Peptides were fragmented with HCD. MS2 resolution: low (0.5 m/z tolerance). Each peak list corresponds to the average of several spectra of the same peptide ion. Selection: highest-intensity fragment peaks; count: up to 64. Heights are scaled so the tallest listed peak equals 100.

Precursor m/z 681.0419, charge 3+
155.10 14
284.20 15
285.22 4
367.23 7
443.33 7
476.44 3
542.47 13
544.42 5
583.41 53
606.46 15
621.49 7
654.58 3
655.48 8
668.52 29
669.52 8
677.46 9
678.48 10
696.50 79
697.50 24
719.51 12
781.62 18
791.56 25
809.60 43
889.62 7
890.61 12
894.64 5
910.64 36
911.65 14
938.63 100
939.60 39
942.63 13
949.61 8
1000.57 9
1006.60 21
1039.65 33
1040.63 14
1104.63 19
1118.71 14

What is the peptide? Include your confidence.
1. RQIANLLEPGETIM(ox)QALK	very high

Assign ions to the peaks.
606.46 -> y5; 719.51 -> y6; 949.61 -> y8; 1006.60 -> y9; 583.41 -> b5; 696.50 -> b6; 809.60 -> b7; 938.63 -> b8; 678.48 -> b6-H2O; 791.56 -> b7-H2O; 668.52 -> a6; 781.62 -> a7; 910.64 -> a8; 697.50 -> b6 M+1; 939.60 -> b8 M+1

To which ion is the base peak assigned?
The peak at m/z 938.63 is b8: the first 8 residues (RQIANLLE), charge 1+.